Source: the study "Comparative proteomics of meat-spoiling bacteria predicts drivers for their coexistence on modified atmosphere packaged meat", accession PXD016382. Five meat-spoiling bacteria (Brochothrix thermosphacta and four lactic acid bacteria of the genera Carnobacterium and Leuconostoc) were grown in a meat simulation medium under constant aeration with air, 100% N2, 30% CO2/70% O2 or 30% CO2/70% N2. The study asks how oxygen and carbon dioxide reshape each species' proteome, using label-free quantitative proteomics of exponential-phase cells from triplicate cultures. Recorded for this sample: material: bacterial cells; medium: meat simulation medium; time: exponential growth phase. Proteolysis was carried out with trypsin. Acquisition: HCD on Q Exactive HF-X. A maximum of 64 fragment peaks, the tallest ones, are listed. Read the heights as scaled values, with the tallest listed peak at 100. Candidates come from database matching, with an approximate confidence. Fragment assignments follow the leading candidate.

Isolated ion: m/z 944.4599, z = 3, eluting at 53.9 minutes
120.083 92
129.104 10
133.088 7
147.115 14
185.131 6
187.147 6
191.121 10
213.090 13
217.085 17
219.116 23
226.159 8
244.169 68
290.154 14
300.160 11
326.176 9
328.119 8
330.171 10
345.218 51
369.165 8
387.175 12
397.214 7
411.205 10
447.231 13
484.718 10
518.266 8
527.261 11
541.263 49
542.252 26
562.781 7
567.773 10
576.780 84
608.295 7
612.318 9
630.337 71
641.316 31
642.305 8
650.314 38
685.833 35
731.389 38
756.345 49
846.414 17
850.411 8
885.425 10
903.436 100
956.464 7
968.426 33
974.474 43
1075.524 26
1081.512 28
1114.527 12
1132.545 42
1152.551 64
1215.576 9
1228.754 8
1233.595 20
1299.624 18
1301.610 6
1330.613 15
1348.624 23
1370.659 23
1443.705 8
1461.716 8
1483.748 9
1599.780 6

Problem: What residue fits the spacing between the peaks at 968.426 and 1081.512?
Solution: That is a gap of 113.086, so it matches leucine or isoleucine (L/I) (residue mass 113.084).

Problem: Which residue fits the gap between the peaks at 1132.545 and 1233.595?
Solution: The distance between the peaks is 101.050, which fits the residue mass of threonine (T), 101.048.

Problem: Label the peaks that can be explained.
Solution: {"147.115": "y1", "244.169": "y2", "345.218": "y3", "630.337": "y6", "731.389": "y7", "846.414": "y8", "903.436": "y9", "974.474": "y10", "1075.524": "y11", "1132.545": "y12", "1233.595": "y13", "1348.624": "y14", "1461.716": "y15", "411.205": "b4", "542.252": "b5", "641.316": "b6", "756.345": "b7", "968.426": "b9", "484.718": "b9 2+", "1081.512": "b10", "541.263": "b10 2+", "1152.551": "b11", "576.780": "b11 2+", "1299.624": "b12", "650.314": "b12 2+", "1370.659": "b13", "685.833": "b13 2+", "1483.748": "b14", "850.411": "b16 2+", "129.104": "y1-H2O", "226.159": "y2-H2O", "885.425": "y9-H2O", "956.464": "y10-H2O", "1114.527": "y12-H2O", "1215.576": "y13-H2O", "608.295": "y13-H2O 2+", "1330.613": "y14-H2O", "1443.705": "y15-H2O", "567.773": "b11-H2O 2+", "185.131": "internal IA", "191.121": "internal AF-CO", "213.090": "internal DP", "217.085": "internal DT", "219.116": "internal AF", "290.154": "internal AFA", "300.160": "internal DIA", "326.176": "internal PDI", "328.119": "internal DPD", "330.171": "internal LDT", "387.175": "internal TPGM", "397.214": "internal PDIA", "447.231": "internal DIAF", "120.083": "immonium F"}

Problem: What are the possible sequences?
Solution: TATHMVDPDIAFALDTGTAGDTPGMTPK - 99%